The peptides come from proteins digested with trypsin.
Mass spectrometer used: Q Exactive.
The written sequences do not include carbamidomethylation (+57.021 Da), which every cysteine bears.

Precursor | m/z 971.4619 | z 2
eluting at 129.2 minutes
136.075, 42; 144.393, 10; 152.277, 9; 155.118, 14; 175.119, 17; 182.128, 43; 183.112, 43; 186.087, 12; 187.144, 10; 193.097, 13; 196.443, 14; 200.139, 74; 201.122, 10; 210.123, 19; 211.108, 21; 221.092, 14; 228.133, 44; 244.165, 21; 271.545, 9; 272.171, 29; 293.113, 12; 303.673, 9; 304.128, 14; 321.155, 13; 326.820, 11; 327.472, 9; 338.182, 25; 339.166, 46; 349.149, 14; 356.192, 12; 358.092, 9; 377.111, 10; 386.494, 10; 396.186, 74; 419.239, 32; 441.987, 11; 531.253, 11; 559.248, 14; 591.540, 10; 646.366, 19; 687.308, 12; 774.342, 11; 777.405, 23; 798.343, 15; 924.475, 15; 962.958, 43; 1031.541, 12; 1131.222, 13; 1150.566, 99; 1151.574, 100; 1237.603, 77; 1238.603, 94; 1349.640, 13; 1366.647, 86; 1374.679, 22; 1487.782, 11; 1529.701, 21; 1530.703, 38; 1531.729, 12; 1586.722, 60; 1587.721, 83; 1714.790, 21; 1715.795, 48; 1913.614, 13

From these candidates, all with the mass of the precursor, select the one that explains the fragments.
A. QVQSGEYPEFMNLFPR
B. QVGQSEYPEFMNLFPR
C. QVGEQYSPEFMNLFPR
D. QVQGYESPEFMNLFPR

Answer: D, QVQGYESPEFMNLFPR. b and y ions that find a matching peak: 11 for A, 10 for B, 10 for C and 14 for D.

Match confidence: 99%
Ion assignments: Imm-Y at 136.075, y(1) at 175.119, int QG at 186.087, int GY-CO at 193.097, a(2) at 200.139, b(2)-H2O at 210.123, b(2)-NH3 at 211.108, int GY at 221.092, b(2) at 228.133, y(2) at 272.171, int YE at 293.113, b(3)-H2O at 338.182, b(3)-NH3 at 339.166, int QGY at 349.149, b(3) at 356.192, b(4)-NH3 at 396.186, y(3) at 419.239, b(5)-NH3 at 559.248, y(5) at 646.366, b(6)-H2O at 687.308, b(7)-H2O at 774.342, y(6) at 777.405, y(7) at 924.475, y(9) at 1150.566, y(9) 13C at 1151.574, y(10) at 1237.603, y(10) 13C at 1238.603, y(11) at 1366.647, y(12) at 1529.701, y(13) at 1586.722, y(13) 13C at 1587.721, y(14) at 1714.790